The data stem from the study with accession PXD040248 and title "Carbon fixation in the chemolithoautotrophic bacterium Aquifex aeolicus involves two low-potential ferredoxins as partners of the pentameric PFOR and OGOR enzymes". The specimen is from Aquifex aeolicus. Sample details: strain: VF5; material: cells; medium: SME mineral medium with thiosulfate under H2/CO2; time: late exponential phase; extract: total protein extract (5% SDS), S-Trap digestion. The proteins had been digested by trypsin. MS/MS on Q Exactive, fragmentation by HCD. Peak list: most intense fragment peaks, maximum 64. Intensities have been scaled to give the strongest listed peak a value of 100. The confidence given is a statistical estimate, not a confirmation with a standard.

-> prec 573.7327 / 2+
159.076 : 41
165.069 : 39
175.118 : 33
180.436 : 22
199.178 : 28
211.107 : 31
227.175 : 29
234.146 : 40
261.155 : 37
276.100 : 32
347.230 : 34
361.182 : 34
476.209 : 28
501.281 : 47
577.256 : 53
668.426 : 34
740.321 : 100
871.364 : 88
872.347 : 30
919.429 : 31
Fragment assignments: {"175.118": "y(1)+", "361.182": "y(3)+", "476.209": "y(4)+", "577.256": "y(5)+", "740.321": "y(6)+", "871.364": "y(7)+", "276.100": "b(2)+"}
Proposed peptide: M[Oxidation]QMYTDGER
Probability: 0.99
PTMs: oxidation on M1
Elemental formula: C45H71N13O18S2
Theoretical neutral mass: 1145.4481 Da
Matched intensity: 45%
Bond coverage: 6 of 8
Precursor neutral mass: 1145.451 Da
Residues whose order the peaks leave open: M1-Q2, G7-E8